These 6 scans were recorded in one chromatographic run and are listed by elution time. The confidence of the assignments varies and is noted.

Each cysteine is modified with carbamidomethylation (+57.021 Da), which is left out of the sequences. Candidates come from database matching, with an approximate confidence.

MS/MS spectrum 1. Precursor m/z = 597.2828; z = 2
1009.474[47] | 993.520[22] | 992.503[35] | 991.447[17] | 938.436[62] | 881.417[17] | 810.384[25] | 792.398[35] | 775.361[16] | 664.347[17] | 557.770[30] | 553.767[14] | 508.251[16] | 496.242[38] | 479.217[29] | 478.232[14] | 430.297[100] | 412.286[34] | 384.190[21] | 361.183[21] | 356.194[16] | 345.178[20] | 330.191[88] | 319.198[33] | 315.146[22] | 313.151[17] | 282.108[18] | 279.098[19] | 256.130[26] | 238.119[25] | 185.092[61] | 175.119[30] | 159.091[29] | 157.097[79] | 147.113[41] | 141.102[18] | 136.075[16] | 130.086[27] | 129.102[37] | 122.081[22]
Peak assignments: -
Candidate sequences: unidentified
Neutral mass: 1192.551 Da

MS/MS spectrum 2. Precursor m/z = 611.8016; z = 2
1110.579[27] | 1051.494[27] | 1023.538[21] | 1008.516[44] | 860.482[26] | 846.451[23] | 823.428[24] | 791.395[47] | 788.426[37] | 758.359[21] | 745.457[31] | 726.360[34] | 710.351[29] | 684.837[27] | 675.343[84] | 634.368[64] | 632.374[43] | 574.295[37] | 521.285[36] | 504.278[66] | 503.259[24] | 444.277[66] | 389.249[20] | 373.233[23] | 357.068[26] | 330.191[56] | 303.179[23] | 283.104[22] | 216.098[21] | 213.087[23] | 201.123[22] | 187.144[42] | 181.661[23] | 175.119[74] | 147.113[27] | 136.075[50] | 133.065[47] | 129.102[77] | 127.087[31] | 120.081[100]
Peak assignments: 175.12 y1, 389.25 y3, 504.28 y4, 1051.49 y9
Candidate sequences:
* GIMTPM[+15.9949]ADLTR at M+1, uncertain, 40%
* GIM[+15.9949]TPMADLTR at M+1, outside chance, 15%
* something else, uncertain, 45%
Same sequence; the site is what is uncertain.
Neutral mass: 1221.589 Da (M+1 peak)

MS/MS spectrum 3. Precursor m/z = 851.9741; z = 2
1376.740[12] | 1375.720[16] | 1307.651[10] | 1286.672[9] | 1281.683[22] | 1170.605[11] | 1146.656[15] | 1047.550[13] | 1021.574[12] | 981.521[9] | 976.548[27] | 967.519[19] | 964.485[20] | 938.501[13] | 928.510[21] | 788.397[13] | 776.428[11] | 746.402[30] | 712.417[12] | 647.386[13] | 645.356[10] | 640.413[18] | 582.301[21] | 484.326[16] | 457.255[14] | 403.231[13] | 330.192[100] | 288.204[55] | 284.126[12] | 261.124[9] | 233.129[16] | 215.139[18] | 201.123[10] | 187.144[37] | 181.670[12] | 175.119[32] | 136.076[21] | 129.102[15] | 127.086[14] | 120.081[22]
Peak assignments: 175.12 y1, 288.20 y2, 484.33 y4, 647.39 y5, 776.43 y6, 976.55 y8, 1146.66 y10, 1375.72 y13, 215.14 b2, 187.14 a2, 136.08 imm(Y)
Candidate sequences:
* TILGGN[+0.9840]GISLEYPVIR, probable, 95%
Neutral mass: 1701.934 Da

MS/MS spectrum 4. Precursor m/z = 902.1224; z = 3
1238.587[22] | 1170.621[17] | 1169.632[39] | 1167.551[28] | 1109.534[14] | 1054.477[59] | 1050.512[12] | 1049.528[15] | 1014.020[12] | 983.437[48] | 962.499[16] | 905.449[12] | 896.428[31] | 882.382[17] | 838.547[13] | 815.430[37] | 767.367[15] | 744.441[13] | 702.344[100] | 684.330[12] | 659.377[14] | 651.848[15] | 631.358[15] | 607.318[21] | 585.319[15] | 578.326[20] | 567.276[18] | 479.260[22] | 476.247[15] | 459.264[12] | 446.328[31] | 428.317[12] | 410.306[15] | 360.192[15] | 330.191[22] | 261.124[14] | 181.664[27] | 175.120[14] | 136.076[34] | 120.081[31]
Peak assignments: 175.12 y1, 631.36 y6, 744.44 y7, 1169.63 y11, 585.32 y11(2+), 1049.53 y19(2+), 607.32 b6, 767.37 b7, 1109.53 b10, 120.08 imm(F)
Candidate sequences:
* GVGVFFCTQLPTDLPNDVLSQLGAR, favoured, 75%
* something else, outside chance, 25%
Neutral mass: 2703.345 Da

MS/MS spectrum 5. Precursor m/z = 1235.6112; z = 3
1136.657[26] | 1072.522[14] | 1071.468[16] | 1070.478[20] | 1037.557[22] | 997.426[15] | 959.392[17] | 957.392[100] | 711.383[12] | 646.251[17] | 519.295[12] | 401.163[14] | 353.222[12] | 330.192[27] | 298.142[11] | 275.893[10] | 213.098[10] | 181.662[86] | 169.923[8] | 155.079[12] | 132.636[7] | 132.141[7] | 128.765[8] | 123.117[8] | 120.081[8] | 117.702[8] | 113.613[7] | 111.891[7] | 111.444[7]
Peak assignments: 213.10 y2, 401.16 y4, 646.25 y7, 957.39 y10, 1070.48 y11, 711.38 b7, 1037.56 b11, 519.30 b11(2+), 1136.66 b12, 298.14 int. PAE, 120.08 imm(F)
Candidate sequences:
* RVGTPAEVAGVVSFLASEDASYISGAVIPVDGGMGMGH at M+1, uncertain, 60%
* something else, uncertain, 40%
Neutral mass: 3703.812 Da (M+1 peak)

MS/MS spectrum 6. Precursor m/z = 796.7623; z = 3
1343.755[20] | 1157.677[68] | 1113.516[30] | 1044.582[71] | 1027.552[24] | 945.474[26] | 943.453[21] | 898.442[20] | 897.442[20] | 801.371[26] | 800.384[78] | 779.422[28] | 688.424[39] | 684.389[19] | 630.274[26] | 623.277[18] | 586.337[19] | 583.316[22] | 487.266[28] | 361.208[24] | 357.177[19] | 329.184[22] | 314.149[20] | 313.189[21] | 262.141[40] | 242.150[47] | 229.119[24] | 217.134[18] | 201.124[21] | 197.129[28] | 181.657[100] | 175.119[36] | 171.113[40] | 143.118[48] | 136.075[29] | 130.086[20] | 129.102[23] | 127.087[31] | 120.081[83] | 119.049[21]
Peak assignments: 262.14 y2, 361.21 y3, 688.42 y6, 1044.58 y9, 1157.68 y10, 1343.76 y12, 171.11 b2, 242.15 b3, 313.19 b4, 800.38 b9, 897.44 b10, 129.10 y1-18, 130.09 y1-17, 1027.55 y9-17, 1113.52 b12-18, 143.12 a2, 201.12 int. DL-28, 229.12 int. DL, 357.18 int. LDQ, 120.08 imm(F), 898.44 b10 iso1
Candidate sequences:
* AVAAGSDLDPFSVLDQLTLLVDK at M+1, secure, 99%
Neutral mass: 2387.265 Da (M+1 peak)

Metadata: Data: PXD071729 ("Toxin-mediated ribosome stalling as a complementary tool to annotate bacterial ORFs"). Origin (species): Mycobacterium tuberculosis H37Rv. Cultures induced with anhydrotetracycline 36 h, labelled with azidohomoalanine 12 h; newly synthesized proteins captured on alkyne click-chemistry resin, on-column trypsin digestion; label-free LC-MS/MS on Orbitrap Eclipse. Proteins were cut into peptides with trypsin. Data were collected on Orbitrap Eclipse.